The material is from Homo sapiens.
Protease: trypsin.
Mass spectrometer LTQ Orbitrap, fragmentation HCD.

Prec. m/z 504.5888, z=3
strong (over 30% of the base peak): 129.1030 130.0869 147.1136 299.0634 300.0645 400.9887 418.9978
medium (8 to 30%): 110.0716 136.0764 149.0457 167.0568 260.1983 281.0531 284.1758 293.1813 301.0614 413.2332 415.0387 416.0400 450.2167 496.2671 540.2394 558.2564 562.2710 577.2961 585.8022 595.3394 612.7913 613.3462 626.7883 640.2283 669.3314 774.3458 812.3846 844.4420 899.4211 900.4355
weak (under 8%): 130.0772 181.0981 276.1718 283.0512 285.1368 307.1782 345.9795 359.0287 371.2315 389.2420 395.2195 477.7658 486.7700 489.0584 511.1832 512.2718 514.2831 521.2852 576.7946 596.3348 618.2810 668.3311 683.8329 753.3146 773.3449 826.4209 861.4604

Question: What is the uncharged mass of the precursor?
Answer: 1510.745 Da, where the mass equals 3 times (m/z − 1.00728).

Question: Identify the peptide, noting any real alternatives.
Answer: KFHTVSGSKC(+47.98)EIK
P(correct): 0.90

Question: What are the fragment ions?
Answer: 110.0716 [Imm-H], 129.1030 [y1-H2O], 130.0772 [b2-NH3²⁺], 130.0869 [y1-NH3], 147.1136 [y1], 260.1983 [y2], 276.1718 [b2], 285.1368 [int FH], 307.1782 [b5²⁺], 371.2315 [y3-H2O], 389.2420 [y3], 395.2195 [b3-H2O], 413.2332 [b3], 450.2167 [y8²⁺], 477.7658 [b9-H2O²⁺], 486.7700 [b9²⁺], 496.2671 [b4-H2O], 514.2831 [b4], 540.2394 [y4], 562.2710 [b10²⁺], 595.3394 [b5-H2O], 613.3462 [b5], 618.2810 [b11-NH3²⁺], 626.7883 [b11²⁺], 668.3311 [y5], 683.8329 [y12-NH3²⁺], 812.3846 [y7], 826.4209 [b8-H2O], 844.4420 [b8], 899.4211 [y8]